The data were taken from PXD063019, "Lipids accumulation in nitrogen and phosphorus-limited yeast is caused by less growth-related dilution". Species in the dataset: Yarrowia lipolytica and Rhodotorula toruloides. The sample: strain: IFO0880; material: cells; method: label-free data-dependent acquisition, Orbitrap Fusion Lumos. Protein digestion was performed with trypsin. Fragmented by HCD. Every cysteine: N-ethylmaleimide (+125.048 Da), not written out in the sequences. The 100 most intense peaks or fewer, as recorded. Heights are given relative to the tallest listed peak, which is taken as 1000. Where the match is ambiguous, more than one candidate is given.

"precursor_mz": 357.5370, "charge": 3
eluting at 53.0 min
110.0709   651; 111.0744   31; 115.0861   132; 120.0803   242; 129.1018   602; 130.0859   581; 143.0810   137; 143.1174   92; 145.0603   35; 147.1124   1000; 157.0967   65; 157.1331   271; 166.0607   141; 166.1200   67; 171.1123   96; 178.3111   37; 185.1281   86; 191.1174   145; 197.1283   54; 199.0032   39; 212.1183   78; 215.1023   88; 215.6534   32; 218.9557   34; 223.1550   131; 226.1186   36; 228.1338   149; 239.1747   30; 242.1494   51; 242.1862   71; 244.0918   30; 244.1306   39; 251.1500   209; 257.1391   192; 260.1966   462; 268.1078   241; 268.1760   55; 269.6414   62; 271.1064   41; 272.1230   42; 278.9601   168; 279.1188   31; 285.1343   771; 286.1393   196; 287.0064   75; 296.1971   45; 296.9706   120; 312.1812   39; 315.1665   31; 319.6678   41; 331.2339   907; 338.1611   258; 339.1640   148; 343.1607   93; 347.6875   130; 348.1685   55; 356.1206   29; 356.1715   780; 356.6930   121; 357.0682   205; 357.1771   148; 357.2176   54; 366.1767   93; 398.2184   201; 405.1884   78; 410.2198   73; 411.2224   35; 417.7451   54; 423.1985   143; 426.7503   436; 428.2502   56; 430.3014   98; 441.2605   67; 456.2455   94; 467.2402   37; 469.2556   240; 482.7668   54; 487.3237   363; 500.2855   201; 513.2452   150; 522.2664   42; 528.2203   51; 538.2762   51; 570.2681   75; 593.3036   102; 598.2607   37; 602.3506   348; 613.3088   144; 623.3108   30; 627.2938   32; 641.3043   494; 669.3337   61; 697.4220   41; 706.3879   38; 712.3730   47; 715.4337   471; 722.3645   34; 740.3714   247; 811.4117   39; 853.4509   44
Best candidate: AFHLN[Deamidated]GVALK - 99%
Chemical formula: C50H79N13O13
Precursor mass error: -2.7 ppm
Intensity explained: 71%
Neutral mass: 1069.589 Da
Peak annotations:
y1 147.1124
y2 260.1966
y3 331.2339
y3++ 166.1200
y4 430.3014
y4++ 215.6534
y5 487.3237
y6 602.3506
y7 715.4337
y8++ 426.7503
y9++ 500.2855
b4 469.2556
b6 641.3043
b7 740.3714
b8 811.4117
y1-H2O 129.1018
y1-NH3 130.0859
y2-H2O 242.1862
b3-H2O 338.1611
b7-H2O 722.3645
a2 191.1174
a4 441.2605
a6 613.3088
a7 712.3730
int VA-CO 143.1174
int GV 157.0967
int AL-CO 157.1331
int VA 171.1123
int AL 185.1281
int HL-CO 223.1550
int GVA 228.1338
int HL 251.1500
int FH-CO 257.1391
int N[Deamidated]GV 272.1230
int FH 285.1343
int LN[Deamidated]G 286.1393
int N[Deamidated]GVA 343.1607
int HLN[Deamidated] 366.1767
int FHL 398.2184
int HLN[Deamidated]G 423.1985
int FHLN[Deamidated] 513.2452
imm H 110.0709
imm F 120.0803
imm H isotope 111.0744